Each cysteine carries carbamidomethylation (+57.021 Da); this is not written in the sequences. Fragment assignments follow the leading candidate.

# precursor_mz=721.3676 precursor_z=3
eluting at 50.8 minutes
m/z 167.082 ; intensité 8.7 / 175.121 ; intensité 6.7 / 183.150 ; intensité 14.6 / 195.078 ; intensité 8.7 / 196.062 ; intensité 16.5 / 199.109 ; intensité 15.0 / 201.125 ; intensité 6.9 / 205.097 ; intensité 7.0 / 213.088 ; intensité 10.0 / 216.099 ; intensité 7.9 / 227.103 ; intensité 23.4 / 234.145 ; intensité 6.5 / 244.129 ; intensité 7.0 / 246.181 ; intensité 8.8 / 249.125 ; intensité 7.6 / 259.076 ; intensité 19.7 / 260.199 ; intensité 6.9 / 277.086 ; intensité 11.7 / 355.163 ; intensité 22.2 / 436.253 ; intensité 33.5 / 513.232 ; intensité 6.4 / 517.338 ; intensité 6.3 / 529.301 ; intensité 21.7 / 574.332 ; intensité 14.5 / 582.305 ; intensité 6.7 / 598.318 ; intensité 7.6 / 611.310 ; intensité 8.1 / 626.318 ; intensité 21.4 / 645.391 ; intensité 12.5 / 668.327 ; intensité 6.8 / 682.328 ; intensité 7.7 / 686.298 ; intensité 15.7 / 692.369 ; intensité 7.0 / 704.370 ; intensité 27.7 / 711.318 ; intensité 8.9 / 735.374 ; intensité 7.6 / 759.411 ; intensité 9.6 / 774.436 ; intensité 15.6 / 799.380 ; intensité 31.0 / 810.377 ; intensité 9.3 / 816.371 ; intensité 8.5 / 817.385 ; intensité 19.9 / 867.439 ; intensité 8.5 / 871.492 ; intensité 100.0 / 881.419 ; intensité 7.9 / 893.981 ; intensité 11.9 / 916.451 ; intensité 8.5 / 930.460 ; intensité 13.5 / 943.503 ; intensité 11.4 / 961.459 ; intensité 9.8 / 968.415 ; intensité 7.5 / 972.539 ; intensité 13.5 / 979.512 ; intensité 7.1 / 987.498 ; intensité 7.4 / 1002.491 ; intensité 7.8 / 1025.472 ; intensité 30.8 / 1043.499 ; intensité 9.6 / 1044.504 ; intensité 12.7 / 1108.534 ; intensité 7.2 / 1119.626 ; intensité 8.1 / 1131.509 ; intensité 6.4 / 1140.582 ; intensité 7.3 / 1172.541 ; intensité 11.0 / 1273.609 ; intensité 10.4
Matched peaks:
- 199.109: int(TP)
- 213.088: b2-CH4SO
- 216.099: int(QS)
- 227.103: int(PE)
- 246.181: y2
- 249.125: int(FT)
- 259.076: b2-H2O
- 277.086: b2
- 355.163: int(PEQ)
- 436.253: y8²⁺
- 513.232: b9-H2O²⁺
- 517.338: y5
- 626.318: int(PEQSAL)
- 645.391: y6
- 686.298: b6-H2O
- 774.436: y7
- 799.380: b7-H2O
- 817.385: b7
- 871.492: y8
- 893.981: y16²⁺
- 943.503: y17²⁺
- 972.539: y9
- 1025.472: b9-H2O
- 1043.499: b9
- 1119.626: y10
- 1172.541: b10-H2O
- 1273.609: b11-H2O
Assignment: EM[Oxidation]VGDRLPEFTPEQSALVK, firm
PTMs: oxidation on M2
Theoretical neutral mass: 2161.0725 Da
Bond coverage: 10 of 18
Precursor neutral mass: 2161.081 Da

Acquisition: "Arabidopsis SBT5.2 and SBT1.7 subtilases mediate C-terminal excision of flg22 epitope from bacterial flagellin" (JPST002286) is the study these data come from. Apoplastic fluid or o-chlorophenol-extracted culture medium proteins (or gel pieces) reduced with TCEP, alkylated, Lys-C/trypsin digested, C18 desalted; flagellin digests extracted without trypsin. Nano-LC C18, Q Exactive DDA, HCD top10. The sample: organism: Arabidopsis thaliana; strain: Columbia; material: submerged culture medium; genotype: wild type; medium: B5 liquid medium with 1% sucrose; extract: Lys-C/trypsin digest. Protein cleavage by trypsin. MS instrument: Q Exactive | fragmentation: HCD.